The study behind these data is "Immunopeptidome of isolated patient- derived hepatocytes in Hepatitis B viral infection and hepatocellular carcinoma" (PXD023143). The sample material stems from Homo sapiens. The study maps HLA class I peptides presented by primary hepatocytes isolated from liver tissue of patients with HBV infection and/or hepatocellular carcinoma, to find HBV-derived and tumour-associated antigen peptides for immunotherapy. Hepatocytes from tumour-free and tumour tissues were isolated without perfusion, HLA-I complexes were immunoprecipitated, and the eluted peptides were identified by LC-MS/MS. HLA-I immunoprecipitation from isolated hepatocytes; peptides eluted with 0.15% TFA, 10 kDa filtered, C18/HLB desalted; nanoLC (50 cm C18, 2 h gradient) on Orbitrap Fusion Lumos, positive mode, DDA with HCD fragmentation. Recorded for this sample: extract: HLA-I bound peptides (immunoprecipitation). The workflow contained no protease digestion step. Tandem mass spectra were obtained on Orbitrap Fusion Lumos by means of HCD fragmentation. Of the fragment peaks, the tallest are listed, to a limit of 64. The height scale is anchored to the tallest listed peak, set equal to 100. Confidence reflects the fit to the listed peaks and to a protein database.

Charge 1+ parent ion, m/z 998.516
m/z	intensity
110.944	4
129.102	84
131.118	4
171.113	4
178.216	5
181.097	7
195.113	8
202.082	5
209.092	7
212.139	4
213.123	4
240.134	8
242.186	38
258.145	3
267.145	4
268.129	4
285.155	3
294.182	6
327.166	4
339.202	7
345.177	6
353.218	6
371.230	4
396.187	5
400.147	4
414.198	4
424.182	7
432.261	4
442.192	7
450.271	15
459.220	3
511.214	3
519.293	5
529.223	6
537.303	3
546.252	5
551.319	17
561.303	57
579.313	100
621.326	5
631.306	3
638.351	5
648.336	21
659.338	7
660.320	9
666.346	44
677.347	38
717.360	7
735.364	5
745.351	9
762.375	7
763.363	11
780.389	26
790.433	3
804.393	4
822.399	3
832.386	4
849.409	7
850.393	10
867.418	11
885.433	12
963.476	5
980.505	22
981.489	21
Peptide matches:
* [-17.0265]-QPIKESNSL 0.99
Formula: C43H71N11O16
Theoretical neutral mass: 997.5080 Da
Share of listed intensity explained: 69%
Bond coverage: 7 of 8
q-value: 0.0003
Neutral mass: 997.509 Da
Peak labels:
- 181.097: a2
- 202.082: SN internal
- 209.092: b2
- 240.134: KE-18 internal
- 242.186: IK internal
- 258.145: KE internal
- 294.182: a3
- 327.166: KES-18 internal
- 345.177: KES internal
- 353.218: IKE-18 internal
- 371.230: IKE internal
- 432.261: b4-18
- 450.271: b4
- 459.220: KESN internal
- 551.319: a5
- 561.303: b5-18
- 579.313: b5
- 638.351: a6
- 648.336: b6-18
- 659.338: y6-18
- 660.320: y6-17
- 666.346: b6
- 677.347: y6
- 762.375: b7-18
- 763.363: b7-17
- 780.389: b7
- 790.433: y7
- 849.409: b8-18
- 850.393: b8-17
- 867.418: b8
- 980.505: precursor-18
- 981.489: precursor-17